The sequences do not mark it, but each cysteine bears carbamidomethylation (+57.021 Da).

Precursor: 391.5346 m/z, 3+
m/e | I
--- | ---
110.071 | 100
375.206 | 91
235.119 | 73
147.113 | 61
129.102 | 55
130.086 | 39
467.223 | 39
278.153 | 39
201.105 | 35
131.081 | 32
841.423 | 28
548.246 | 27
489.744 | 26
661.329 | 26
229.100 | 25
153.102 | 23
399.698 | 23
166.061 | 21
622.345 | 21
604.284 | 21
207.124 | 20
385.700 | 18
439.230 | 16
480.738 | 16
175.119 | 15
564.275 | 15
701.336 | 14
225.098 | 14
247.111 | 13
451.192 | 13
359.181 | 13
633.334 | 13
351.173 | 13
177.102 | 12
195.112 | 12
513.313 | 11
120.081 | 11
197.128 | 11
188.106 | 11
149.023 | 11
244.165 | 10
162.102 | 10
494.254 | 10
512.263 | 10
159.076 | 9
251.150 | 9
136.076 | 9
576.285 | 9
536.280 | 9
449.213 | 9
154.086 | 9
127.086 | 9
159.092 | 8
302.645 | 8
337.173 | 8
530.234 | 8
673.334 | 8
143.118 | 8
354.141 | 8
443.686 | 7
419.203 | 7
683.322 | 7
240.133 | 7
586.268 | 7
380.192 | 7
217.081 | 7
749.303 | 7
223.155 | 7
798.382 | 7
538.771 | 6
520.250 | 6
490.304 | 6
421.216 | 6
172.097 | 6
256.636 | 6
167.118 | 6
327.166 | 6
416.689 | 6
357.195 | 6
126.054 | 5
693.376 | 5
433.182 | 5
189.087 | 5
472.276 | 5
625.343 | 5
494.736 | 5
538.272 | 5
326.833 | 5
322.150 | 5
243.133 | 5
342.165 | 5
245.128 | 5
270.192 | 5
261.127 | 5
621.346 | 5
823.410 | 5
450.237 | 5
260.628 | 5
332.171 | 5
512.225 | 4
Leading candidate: PPHSELHPMK
Probability: 0.99
Other possibilities: none close
PTMs: none
Calculated mass: 1171.5808 Da
Mass error: +1.0 ppm
Share of listed intensity explained: 54%
Cleavages seen: 9 of 9
Organism: Homo sapiens
Marked peaks: y1 (147.113); y2 (278.153); y3 (375.206); y3²⁺ (188.106); y4 (512.263); y4²⁺ (256.636); y5 (625.343); y7 (841.423); y7²⁺ (421.216); y8²⁺ (489.744); y8³⁺ (326.833); y9²⁺ (538.272); y9³⁺ (359.181); b2 (195.112); b3 (332.171); b4 (419.203); b5 (548.246); b6 (661.329); b7 (798.382); b7²⁺ (399.698); y1-H2O (129.102); y1-NH3 (130.086); y2-NH3 (261.127); y3-H2O (357.195); y4-H2O (494.254); y7-H2O (823.410); y8-H2O²⁺ (480.738); b2-H2O (177.102); b5-H2O (530.234); a2 (167.118); a5 (520.250); a6 (633.334); internal PHS (322.150); internal HSE (354.141); internal ELH (380.192); internal PHSE (451.192); internal HSEL (467.223); internal PHSEL (564.275); internal PHSELH (701.336); Imm-H (110.071); y8³⁺+i (327.166); y9²⁺+i (538.771)

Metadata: The sample analysed here came from Homo sapiens. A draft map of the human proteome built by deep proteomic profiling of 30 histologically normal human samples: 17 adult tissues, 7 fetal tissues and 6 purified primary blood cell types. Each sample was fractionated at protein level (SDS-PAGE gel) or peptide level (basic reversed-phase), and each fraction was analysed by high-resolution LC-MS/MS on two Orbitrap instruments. Precursors were fragmented using HCD.